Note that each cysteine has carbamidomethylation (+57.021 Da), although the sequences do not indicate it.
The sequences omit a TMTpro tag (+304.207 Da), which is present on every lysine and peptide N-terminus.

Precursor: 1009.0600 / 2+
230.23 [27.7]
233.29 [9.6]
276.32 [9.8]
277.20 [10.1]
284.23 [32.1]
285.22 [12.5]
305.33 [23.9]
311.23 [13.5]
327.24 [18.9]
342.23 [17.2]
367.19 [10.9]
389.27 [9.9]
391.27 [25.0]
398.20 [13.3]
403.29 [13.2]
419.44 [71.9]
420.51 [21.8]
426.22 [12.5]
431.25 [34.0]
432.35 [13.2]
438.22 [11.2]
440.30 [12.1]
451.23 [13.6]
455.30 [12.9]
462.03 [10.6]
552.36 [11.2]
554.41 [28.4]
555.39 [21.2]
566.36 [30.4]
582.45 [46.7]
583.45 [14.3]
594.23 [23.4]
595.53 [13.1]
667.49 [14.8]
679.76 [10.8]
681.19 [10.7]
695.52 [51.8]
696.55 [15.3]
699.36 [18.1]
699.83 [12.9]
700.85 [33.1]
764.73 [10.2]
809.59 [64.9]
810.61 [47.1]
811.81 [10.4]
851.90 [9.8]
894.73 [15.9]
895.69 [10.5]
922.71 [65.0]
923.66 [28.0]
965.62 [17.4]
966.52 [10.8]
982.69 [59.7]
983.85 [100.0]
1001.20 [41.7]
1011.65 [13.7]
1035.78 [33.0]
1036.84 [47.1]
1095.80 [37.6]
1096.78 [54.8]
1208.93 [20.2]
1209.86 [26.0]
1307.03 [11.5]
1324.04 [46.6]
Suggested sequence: NYLNILPGEFYITR (prob. 99%)
Modifications: only the fixed ones
Chemical formula: C89[13C]7H146N20[15N]2O25
Calculated monoisotopic mass: 2016.1005 Da
Error: +2.5 ppm
Intensity explained: 41%
Bonds covered: 9 of 13
Precursor neutral mass: 2016.105 Da
Order taken from the database: P7-F10, T13-R14
Annotated peaks: 276.32 is y2, 389.27 is y3, 419.44 is b1, 420.51 is b1+i, 552.36 is y4, 554.41 is a2, 582.45 is b2, 583.45 is b2+i, 667.49 is a3, 695.52 is b3, 696.55 is b3+i, 809.59 is b4, 894.73 is a5, 922.71 is b5, 923.66 is b5+i, 965.62 is y8-NH3, 966.52 is y8-NH3+i, 982.69 is y8, 1035.78 is b6, 1095.80 is y9, 1208.93 is y10

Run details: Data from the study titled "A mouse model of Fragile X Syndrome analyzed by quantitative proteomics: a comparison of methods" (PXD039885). The sample was prepared from Mus musculus. Conditions of this sample: material: cerebellum; tmt mix: wild type and Fmr1 knockout. Peptides were produced with trypsin as the protease. Fragmentation: HCD; instrument: Orbitrap Eclipse. The fragment scans are low resolution (about ±0.5 m/z).